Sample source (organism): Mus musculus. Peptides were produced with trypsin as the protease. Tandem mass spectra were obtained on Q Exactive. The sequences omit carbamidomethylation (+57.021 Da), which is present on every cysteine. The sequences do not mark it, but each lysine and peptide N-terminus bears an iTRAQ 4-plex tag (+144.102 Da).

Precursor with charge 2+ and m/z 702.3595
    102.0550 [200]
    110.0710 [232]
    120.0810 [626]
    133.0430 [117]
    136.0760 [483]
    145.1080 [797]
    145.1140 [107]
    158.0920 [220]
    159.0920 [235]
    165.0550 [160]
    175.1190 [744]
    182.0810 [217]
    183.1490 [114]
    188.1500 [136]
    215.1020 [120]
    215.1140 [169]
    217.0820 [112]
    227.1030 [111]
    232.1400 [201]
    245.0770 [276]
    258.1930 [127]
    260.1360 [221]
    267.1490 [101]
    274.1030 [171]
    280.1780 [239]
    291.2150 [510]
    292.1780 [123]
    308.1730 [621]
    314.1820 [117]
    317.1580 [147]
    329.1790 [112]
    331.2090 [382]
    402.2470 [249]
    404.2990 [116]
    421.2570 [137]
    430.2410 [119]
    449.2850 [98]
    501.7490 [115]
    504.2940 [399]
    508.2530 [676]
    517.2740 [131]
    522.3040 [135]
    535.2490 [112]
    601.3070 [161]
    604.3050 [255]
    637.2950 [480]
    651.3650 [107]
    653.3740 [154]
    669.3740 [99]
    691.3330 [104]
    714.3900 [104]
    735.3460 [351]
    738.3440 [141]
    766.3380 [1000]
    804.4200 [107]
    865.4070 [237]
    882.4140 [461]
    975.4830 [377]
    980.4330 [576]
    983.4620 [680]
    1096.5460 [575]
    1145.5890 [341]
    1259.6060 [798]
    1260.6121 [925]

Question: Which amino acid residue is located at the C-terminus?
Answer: Arginine (R).

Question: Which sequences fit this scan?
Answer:
- YLTFMSGEVGR, 99%

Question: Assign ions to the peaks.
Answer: 175.12 = y1, 232.14 = y2, 331.21 = y3, 517.27 = y5, 604.31 = y6, 735.35 = y7, 882.41 = y8, 983.46 = y9, 1096.55 = y10, 308.17 = b1, 421.26 = b2, 522.30 = b3, 669.37 = b4, 158.09 = y1-NH3, 215.11 = y2-NH3, 314.18 = y3-NH3, 504.29 = b3-H2O, 651.37 = b4-H2O, 280.18 = a1, 274.10 = int(SGE), 102.06 = E immonium, 120.08 = F immonium, 136.08 = Y immonium, 145.11 = intact tag